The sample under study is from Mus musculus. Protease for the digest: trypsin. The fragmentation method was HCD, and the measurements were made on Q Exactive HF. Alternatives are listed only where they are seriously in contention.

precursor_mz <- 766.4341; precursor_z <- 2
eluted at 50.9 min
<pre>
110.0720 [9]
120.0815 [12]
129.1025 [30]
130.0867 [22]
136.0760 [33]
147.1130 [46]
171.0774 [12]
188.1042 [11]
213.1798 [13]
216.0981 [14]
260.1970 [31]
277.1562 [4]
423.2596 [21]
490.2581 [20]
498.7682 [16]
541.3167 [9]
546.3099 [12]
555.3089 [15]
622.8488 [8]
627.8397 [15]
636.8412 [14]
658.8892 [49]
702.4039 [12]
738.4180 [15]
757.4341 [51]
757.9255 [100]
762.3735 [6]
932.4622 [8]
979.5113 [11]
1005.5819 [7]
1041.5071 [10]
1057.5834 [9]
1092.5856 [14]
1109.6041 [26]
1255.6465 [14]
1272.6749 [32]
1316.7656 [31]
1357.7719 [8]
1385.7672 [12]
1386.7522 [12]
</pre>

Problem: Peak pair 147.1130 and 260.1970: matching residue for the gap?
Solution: The difference is 113.0840, which corresponds to leucine or isoleucine (L/I), residue mass 113.0841.

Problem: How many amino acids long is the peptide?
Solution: 13 residues long.

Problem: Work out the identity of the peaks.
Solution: 129.1025 = y1-18, 130.0867 = y1-17, 136.0760 = imm. Y, 147.1130 = y1, 188.1042 = a2, 216.0981 = b2, 260.1970 = y2, 277.1562 = LY internal, 423.2596 = y3, 490.2581 = b9-17^2+, 498.7682 = b9^2+, 546.3099 = b10-18^2+, 555.3089 = b10^2+, 627.8397 = b11-18^2+, 636.8412 = b11^2+, 658.8892 = y11^2+, 702.4039 = y12^2+, 757.4341 = parent-18^2+, 757.9255 = parent-17^2+, 979.5113 = b9-17, 1005.5819 = y8, 1092.5856 = b10-17, 1109.6041 = b10, 1255.6465 = b11-17, 1272.6749 = b11, 1316.7656 = y11, 1385.7672 = b12, 1386.7522 = y12-17

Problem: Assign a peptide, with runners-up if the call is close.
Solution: QSPTLQRNALYIK (almost certain)